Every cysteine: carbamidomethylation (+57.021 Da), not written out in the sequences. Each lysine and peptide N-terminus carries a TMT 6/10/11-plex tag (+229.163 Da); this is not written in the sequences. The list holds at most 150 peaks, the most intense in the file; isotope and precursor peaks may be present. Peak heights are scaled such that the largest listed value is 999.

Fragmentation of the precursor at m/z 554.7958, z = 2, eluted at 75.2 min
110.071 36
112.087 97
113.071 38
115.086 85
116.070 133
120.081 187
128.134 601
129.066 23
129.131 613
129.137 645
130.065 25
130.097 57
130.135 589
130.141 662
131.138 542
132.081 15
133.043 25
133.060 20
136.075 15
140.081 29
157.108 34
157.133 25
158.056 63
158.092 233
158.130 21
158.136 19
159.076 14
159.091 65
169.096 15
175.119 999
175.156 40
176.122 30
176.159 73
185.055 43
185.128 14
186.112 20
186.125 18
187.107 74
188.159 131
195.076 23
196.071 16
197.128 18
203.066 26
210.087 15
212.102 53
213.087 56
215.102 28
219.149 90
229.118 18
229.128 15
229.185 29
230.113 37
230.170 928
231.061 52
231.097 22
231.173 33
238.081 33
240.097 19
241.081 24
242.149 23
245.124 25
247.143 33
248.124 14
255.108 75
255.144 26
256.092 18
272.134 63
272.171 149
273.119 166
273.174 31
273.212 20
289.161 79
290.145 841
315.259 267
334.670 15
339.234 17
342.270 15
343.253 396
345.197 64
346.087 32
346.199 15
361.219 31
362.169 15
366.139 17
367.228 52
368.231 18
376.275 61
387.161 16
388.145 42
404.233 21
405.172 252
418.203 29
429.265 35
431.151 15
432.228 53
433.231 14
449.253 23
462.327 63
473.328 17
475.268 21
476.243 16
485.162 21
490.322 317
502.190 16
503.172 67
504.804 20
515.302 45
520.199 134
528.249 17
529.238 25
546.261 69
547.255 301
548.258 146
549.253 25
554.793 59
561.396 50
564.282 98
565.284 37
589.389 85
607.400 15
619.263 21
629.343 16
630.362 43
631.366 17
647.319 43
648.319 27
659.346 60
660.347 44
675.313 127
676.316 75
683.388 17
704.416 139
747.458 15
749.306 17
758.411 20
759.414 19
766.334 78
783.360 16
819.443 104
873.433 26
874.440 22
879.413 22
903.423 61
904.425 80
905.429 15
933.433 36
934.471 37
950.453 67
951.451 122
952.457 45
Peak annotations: immonium R-NH3 112.087, immonium F 120.081, reporter 128.134, reporter 129.131, reporter 129.137, reporter 130.135, reporter 130.141, reporter 131.138, y1-H2O 157.108, y1-NH3 158.092, y1 175.119, y1 isotope 176.122, int VN[+0.9840]-CO 187.107, int N[+0.9840]D-CO 203.066, int VN[+0.9840] 215.102, int FV-CO 219.149, intact tag 230.170, int N[+0.9840]D 231.061, intact tag isotope 231.173, int FV 247.143, y2-H2O 272.134, y2-NH3 273.119, y2 290.145, a1 315.259, b1 343.253, int N[+0.9840]DD 346.087, int FVN[+0.9840] 362.169, y3-H2O 387.161, y3-NH3 388.145, y3 405.172, a2 462.327, b2 490.322, y4-H2O 502.190, y4-NH3 503.172, y4 520.199, precursor(2+) 554.793, a3 561.396, b3 589.389, y5 619.263, b4 704.416, y6-NH3 749.306, y6 766.334, b5 819.443, b6 934.471
Best hit: IFVN[+0.9840]DDR (confidence 99%)
Modified residues: deamidation on N4; Elemental formula: C46[13C]4H78N11[15N]O16; Theoretical neutral mass: 1107.5763 Da; Precursor mass error: +0.6 ppm; Matched intensity: 69%; Backbone bonds with an ion: 6 of 6; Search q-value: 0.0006; Taxon: Homo sapiens; Order not fixed by the main ion series: none

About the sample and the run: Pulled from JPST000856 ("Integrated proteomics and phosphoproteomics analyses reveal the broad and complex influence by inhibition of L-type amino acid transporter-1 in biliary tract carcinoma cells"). Derived from Homo sapiens. Conditions of this sample: strain: KKU-213; material: biliary tract cancer cells; extract: whole proteome. Proteins were subjected to digestion with trypsin. Spectra were acquired on Q Exactive.